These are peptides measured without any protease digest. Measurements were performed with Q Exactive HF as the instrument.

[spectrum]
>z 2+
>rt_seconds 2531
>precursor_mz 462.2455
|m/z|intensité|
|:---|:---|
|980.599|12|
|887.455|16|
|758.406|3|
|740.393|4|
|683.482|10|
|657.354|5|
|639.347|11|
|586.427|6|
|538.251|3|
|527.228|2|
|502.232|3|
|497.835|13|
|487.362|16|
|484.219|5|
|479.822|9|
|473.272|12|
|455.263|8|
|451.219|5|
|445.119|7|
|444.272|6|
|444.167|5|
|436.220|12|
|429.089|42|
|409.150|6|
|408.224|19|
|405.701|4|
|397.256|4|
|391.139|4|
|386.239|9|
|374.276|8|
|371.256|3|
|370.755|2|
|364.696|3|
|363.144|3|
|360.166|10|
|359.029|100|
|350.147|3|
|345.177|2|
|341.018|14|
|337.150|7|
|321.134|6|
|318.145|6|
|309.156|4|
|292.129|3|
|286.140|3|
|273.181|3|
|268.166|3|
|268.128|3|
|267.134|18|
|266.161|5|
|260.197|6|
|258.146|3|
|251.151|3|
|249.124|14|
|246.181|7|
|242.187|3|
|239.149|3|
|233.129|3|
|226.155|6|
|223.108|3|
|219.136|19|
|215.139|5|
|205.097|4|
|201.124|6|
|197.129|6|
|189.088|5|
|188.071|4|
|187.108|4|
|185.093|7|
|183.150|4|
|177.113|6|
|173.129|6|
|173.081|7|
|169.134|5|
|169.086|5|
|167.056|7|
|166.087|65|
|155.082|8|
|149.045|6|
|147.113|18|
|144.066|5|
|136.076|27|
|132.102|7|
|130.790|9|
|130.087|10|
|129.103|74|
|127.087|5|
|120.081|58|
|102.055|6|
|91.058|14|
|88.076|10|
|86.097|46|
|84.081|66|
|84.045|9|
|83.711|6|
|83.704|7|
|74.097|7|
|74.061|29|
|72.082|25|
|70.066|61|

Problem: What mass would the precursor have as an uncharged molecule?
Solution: Take the m/z, subtract 1.00728, multiply what remains by 2, and you get 922.476 Da.

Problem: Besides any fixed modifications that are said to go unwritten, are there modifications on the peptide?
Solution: Modifications to report: none.

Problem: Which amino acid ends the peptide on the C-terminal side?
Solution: The residue is phenylalanine (F).

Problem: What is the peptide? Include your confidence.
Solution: KSAVSPSTF
Reliability: 99%

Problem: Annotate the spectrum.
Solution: {"y1 +F": 166.087, "y2 +T": 267.134, "y4 +PS": 451.219, "y5 +S": 538.251, "b4": 386.239, "b5 +S": 473.272, "b7 +PS": 657.354, "b8 +T": 758.406, "y2-H2O": 249.124, "b5-H2O": 455.263, "b7-H2O": 639.347, "b8-H2O": 740.393, "internal-SAV": 258.146, "internal-PST-H2O": 268.128, "internal-PST": 286.140, "internal-SAVS": 345.177, "imm P": 70.066, "imm V": 72.082, "imm T": 74.061, "imm K-NH3": 84.081, "imm F": 120.081}